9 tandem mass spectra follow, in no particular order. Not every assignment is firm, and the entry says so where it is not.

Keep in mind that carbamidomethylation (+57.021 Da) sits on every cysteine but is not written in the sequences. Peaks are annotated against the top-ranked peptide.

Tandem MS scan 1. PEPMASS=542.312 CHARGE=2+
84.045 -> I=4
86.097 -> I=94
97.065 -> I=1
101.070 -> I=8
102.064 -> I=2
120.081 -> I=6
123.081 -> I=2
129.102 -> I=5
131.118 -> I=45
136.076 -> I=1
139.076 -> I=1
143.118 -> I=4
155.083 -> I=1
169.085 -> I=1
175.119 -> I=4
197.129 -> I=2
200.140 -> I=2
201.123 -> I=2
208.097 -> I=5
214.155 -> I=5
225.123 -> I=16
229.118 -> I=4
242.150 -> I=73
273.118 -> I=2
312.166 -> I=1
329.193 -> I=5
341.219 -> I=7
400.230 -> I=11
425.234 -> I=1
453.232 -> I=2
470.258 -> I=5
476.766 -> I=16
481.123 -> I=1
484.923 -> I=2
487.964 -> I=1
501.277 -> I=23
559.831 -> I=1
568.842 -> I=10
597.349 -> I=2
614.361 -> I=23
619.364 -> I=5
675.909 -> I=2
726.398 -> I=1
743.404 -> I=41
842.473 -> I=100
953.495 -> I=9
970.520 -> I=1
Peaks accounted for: 175.12 y1, 329.19 y3, 400.23 y4, 501.28 y5, 614.36 y6, 743.40 y7, 842.47 y8, 242.15 b2, 341.22 b3, 470.26 b4, 312.17 y3-17, 476.77 y9-18^2, 225.12 b2-17, 453.23 b4-17, 214.16 a2, 155.08 internal GP, 201.12 internal VE-28, 229.12 internal VE, 84.05 immonium E-18, 86.10 immonium L/I, 101.07 immonium Q
Possible identities: {"LQVEITAGPR": "99%"}

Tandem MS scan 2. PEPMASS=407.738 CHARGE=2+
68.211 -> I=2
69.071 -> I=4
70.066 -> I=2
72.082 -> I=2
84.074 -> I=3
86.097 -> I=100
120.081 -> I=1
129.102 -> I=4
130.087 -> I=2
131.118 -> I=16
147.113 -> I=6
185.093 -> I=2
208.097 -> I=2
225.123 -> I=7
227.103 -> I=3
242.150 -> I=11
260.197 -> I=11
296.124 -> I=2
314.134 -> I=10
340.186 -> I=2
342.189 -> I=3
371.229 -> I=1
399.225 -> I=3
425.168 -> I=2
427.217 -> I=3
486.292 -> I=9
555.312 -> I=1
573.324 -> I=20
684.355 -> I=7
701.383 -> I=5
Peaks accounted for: 147.11 y1, 260.20 y2, 486.29 y4, 573.32 y5, 701.38 y6, 242.15 b2, 129.10 y1-18, 130.09 y1-17, 371.23 y3-18, 555.31 y5-18, 684.36 y6-17, 342.19 y6-18^2, 225.12 b2-17, 399.23 parent-17^2, 185.09 internal SP, 227.10 internal PE, 296.12 internal SPE-18, 314.13 internal SPE, 340.19 internal PEI, 427.22 internal SPEI, 70.07 immonium P, 86.10 immonium L/I
Possible identities: {"IQSPEIK": "50%", "IQSPELK": "50%"}

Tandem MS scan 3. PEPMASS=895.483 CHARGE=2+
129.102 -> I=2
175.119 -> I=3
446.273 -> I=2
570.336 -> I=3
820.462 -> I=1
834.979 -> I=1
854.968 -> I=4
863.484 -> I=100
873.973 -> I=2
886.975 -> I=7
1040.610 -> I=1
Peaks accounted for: 175.12 y1, 446.27 y4, 570.34 b5, 863.48 parent-64^2, 886.98 parent-17^2
Possible identities: {"LKGRDQGTVIM[+15.9949]EVTAR": "60%", "another sequence or form": "40%"}

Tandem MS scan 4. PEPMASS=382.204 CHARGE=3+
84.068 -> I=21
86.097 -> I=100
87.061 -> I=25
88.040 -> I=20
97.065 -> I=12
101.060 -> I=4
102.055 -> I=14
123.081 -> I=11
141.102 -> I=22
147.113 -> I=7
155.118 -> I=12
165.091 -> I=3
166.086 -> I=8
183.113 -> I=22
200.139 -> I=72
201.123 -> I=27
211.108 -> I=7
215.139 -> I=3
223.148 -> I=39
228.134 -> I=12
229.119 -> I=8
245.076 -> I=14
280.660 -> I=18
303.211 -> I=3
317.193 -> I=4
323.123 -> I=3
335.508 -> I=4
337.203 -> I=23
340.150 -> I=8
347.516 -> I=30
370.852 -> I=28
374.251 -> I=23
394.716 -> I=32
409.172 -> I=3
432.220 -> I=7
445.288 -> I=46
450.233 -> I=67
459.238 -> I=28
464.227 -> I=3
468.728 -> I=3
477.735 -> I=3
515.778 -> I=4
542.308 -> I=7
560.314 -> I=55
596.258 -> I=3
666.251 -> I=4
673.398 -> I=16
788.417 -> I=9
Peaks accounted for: 147.11 y1, 303.21 y2, 374.25 y3, 445.29 y4, 223.15 y4^2, 560.31 y5, 280.66 y5^2, 673.40 y6, 337.20 y6^2, 788.42 y7, 394.72 y7^2, 459.24 y8^2, 515.78 y9^2, 228.13 b2, 542.31 y5-18, 450.23 y8-18^2, 211.11 b2-17, 340.15 b3-17, 200.14 a2, 201.12 internal DL-28, 229.12 internal DL, 245.08 internal ED, 86.10 immonium L/I, 88.04 immonium D, 102.06 immonium E
Possible identities: {"NIEDLDAARK": "99%"}

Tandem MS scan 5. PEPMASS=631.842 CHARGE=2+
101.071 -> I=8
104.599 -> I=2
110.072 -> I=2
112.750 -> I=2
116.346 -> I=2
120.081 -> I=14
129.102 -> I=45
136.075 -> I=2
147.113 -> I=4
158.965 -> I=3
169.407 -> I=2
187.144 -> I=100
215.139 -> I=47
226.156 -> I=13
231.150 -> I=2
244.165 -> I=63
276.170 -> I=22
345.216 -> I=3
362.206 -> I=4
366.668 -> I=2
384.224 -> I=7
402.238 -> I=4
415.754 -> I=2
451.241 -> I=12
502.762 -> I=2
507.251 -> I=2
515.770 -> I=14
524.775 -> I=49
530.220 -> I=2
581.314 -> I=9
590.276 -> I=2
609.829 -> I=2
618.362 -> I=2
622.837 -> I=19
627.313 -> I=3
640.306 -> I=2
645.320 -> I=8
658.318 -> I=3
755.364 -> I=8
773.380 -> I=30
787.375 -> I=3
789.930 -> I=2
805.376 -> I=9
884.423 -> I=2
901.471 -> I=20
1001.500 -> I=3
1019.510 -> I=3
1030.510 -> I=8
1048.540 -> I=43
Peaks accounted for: 147.11 y1, 244.17 y2, 345.22 y3, 402.24 y4, 645.32 y6, 773.38 y7, 901.47 y8, 451.24 y8^2, 1048.54 y9, 524.78 y9^2, 581.31 y10^2, 215.14 b2, 362.21 b3, 618.36 b5, 1019.51 b9, 129.10 y1-18, 226.16 y2-18, 384.22 y4-18, 627.31 y6-18, 755.36 y7-18, 515.77 y9-18^2, 1001.50 b9-18, 187.14 a2, 622.84 parent-18^2, 276.17 internal FK, 101.07 immonium Q, 120.08 immonium F
Possible identities: {"TIFKQNEGTPK": "99%"}

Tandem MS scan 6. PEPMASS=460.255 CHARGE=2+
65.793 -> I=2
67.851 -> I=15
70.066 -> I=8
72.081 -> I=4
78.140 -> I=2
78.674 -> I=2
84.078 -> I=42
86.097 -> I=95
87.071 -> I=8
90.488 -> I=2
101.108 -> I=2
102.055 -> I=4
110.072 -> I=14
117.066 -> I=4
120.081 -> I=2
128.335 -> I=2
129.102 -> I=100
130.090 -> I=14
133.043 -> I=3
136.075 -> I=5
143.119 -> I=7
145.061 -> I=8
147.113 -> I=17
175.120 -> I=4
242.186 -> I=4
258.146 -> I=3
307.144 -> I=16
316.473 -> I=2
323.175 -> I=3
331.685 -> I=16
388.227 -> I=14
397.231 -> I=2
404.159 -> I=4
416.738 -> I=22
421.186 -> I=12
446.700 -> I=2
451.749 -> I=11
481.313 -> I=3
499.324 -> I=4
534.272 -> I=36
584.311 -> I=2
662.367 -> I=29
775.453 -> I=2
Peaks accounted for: 147.11 y1, 307.14 y2, 421.19 y3, 534.27 y4, 662.37 y5, 331.69 y5^2, 775.45 y6, 388.23 y6^2, 416.74 y7^2, 145.06 b2, 258.15 b3, 499.32 b5, 129.10 y1-18, 404.16 y3-17, 323.18 y5-17^2, 481.31 b5-18, 117.07 a2, 451.75 parent-17^2, 242.19 internal IK, 86.10 immonium L/I, 101.11 immonium K, 133.04 immonium C(cam)
Possible identities: {"SGIKLNCK": "99%"}

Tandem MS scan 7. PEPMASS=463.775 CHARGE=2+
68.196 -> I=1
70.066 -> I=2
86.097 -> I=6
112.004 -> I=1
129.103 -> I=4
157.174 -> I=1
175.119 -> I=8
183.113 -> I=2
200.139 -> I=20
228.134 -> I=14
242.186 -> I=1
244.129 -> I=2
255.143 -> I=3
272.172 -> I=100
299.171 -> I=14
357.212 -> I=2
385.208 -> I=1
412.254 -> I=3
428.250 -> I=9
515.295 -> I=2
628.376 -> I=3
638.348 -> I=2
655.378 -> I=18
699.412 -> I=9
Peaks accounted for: 175.12 y1, 272.17 y2, 515.30 y4, 628.38 y5, 699.41 y6, 228.13 b2, 299.17 b3, 412.25 b4, 655.38 b6, 255.14 y2-17, 638.35 b6-17, 200.14 a2, 242.19 internal IK, 244.13 internal KD, 357.21 internal IKD, 428.25 internal AIKD, 70.07 immonium P, 86.10 immonium L/I
Possible identities: {"NIAIKDPR": "99%"}

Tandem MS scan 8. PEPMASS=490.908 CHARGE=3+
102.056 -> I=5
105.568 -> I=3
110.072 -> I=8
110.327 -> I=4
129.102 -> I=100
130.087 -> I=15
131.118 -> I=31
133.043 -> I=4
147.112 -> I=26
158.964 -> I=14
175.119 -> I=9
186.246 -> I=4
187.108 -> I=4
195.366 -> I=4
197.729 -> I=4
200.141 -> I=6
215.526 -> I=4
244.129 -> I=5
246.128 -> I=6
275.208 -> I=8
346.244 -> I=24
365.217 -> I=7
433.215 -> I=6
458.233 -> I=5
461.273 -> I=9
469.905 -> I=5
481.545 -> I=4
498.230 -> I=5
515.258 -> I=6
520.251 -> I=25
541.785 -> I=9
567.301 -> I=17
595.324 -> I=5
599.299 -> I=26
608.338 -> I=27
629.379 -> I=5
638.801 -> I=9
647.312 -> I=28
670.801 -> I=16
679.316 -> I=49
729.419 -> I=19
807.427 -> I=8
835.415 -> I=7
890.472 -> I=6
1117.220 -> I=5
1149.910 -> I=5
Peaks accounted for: 147.11 y1, 275.21 y2, 346.24 y3, 461.27 y4, 608.34 y5, 807.43 y7, 541.79 y9^2, 599.30 y10^2, 679.32 y11^2, 129.10 y1-18, 130.09 y1-17, 890.47 y8-64, 567.30 y10-64^2, 647.31 y11-64^2, 670.80 y11-17^2, 246.13 a2, 133.04 immonium C(cam)
Possible identities: {"LCDKM[+15.9949]AQFDAKK": "99%"}

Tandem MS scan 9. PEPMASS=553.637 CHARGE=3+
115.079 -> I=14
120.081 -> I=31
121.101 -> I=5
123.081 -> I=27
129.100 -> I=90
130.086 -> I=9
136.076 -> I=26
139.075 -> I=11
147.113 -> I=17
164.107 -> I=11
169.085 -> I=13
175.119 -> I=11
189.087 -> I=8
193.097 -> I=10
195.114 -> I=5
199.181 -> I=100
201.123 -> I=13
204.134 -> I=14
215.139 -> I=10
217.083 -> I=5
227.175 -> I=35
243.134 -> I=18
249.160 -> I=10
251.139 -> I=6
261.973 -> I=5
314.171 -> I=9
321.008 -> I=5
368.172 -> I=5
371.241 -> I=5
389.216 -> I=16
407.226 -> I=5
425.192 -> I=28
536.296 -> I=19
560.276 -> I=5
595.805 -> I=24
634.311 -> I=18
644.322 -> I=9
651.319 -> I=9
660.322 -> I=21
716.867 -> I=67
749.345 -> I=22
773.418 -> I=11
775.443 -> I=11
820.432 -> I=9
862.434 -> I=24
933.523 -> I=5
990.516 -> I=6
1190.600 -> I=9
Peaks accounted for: 147.11 y1, 204.13 y2, 634.31 y7, 749.35 y8, 862.43 y9, 990.52 y10, 560.28 y11^2, 1190.60 y12, 595.81 y12^2, 660.32 y13^2, 716.87 y14^2, 773.42 y15^2, 227.18 b2, 130.09 y1-17, 651.32 y13-18^2, 199.18 a2, 189.09 internal ST, 215.14 internal LE-28, 243.13 internal LE, 314.17 internal LEA
Possible identities: {"IILEAEKIDGGSTQGK": "99%"}

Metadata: The specimen is from Xenopus laevis. Stage 16 embryo lysates; FOLR1 immunoprecipitation with cross-linked protein G beads; short SDS-PAGE run; in-gel trypsin digestion; nanoLC C18 separation on Q Exactive Plus; top 15 HCD data-dependent acquisition; X! Tandem search. Protein digestion was performed with trypsin.